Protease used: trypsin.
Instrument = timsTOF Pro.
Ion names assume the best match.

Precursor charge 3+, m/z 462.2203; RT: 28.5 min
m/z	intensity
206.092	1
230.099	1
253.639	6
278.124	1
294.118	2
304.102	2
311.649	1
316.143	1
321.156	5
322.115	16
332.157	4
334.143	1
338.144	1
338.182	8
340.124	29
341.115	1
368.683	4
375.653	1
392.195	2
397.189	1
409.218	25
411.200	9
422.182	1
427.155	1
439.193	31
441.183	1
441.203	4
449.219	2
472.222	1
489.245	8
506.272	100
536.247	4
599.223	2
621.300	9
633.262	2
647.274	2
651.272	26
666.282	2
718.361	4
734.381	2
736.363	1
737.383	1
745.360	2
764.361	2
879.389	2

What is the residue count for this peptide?
12 residues in total.

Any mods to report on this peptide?
Modifications to report: none.

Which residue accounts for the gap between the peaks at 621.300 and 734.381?
A residue mass of 113.084, that of leucine or isoleucine (L/I), matches the observed gap of 113.081.

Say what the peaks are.
338.182: y2
409.218: y3
506.272: y4
253.639: y4^2
621.300: y5
734.381: y6
340.124: b3
439.193: b4
536.247: b5
651.272: b6
764.361: b7
879.389: b8
321.156: y2-17
392.195: y3-17
489.245: y4-17
322.115: b3-18
633.262: b6-18
411.200: a4
736.363: a7

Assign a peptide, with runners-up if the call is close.
- DSHVPDIDPAYR - 99%

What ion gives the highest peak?
That's y4 at m/z 506.272, in other words the last 4 residues (PAYR), charge 1+.

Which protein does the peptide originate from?
Cobaltochelatase subunit CobS (CCNA_03115, A0A0H3CCB1), residues 44 to 55.